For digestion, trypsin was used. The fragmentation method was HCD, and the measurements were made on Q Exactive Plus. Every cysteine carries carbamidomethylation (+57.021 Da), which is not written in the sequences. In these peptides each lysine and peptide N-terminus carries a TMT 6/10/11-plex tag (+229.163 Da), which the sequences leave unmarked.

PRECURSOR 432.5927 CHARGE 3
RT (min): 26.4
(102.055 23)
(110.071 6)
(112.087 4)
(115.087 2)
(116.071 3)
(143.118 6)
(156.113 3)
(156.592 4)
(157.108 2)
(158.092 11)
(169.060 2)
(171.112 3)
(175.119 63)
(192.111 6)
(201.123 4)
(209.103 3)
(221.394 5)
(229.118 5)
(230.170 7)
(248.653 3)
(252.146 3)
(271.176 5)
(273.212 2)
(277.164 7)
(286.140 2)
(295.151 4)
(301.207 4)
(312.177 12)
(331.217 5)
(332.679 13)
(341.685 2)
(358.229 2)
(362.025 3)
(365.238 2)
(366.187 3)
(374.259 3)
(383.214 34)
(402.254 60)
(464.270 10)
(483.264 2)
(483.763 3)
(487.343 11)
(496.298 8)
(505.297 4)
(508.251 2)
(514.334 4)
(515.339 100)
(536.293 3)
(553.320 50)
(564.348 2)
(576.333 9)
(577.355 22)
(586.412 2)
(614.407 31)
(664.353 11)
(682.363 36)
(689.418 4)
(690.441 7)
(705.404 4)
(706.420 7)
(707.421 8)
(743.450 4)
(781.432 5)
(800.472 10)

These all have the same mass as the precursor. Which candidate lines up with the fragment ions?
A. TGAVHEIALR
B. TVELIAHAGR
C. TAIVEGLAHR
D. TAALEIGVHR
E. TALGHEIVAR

Answer: C
Matched b and y ions per candidate: 2 for A, 2 for B, 18 for C, 5 for D and 5 for E.

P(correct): 0.99
Annotation: immonium E at 102.055, immonium H at 110.071, immonium R-NH3 at 112.087, int(GL-CO) at 143.118, y_2^2+ at 156.592, y_1-H2O at 157.108, y_1-NH3 at 158.092, int(GL) at 171.112, y_1 at 175.119, y_3^2+ at 192.111, int(VE-CO) at 201.123, int(AH) at 209.103, int(VE) at 229.118, cleaved tag at 230.170, y_4^2+ at 248.653, y_5^2+ at 277.164, int(VEG) at 286.140, y_2-NH3 at 295.151, y_2 at 312.177, b_1 at 331.217, y_6-H2O^2+ at 332.679, y_6^2+ at 341.685, y_3-NH3 at 366.187, a_2 at 374.259, y_3 at 383.214, b_2 at 402.254, a_3 at 487.343, y_4 at 496.298, b_3 at 515.339, y_5-NH3 at 536.293, y_5 at 553.320, a_4 at 586.412, b_4 at 614.407, y_6-H2O at 664.353, y_6 at 682.363, b_5 at 743.450, y_7 at 781.432, b_6 at 800.472